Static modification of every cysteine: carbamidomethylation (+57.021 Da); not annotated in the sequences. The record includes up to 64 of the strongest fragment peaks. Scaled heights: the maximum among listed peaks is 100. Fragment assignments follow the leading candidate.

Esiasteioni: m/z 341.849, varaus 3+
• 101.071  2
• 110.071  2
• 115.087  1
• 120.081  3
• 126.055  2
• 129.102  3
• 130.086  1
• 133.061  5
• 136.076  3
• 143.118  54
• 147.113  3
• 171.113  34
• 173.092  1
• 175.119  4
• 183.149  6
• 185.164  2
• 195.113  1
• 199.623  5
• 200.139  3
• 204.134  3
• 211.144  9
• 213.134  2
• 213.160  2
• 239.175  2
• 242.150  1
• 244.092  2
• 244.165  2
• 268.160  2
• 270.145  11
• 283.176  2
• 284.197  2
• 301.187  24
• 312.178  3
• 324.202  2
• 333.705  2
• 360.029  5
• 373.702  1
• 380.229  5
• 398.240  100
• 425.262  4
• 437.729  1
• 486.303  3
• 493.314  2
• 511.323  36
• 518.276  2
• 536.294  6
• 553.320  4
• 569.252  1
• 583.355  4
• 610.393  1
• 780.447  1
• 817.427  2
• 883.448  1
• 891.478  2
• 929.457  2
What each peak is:
175.119  y1
312.178  y2
425.262  y3
213.134  y3²⁺
553.320  y4
333.705  y5²⁺
780.447  y6
244.092  b2
536.294  y4-NH3
891.478  y7-NH3
101.071  imm. Q
110.071  imm. H
Peptide: DQNLQLHR
Estimated confidence: 90%
Modified residues: none
Cleavages seen: 6 of 7
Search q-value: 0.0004
Order taken from the database: D1-Q2

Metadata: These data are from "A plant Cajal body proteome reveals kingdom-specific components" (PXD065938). organism=Nicotiana benthamiana. The study isolates plant Cajal bodies from Nicotiana benthamiana leaves by fluorescence-activated nuclei and particle sorting of coilin-GFP-labelled particles and profiles them by label-free proteomics against nuclear input and negative-control samples. TurboID proximity labelling with Cajal body proteins as baits, against free TurboID, complements the isolated proteome. The deposited runs are search-engine peak list partitions, each pooling spectra from all samples of one experiment. Sample details: material: leaf nuclear fractions and isolated Cajal bodies; extract: fluorescence-activated sorted nuclei and particles, crosslink reversed; method: label-free, Orbitrap Exploris 480, top20 HCD; pooled peak list. Protein digestion was performed with trypsin. Fragment m/z values are singly charged equivalents where a charge could be assigned, and as recorded otherwise.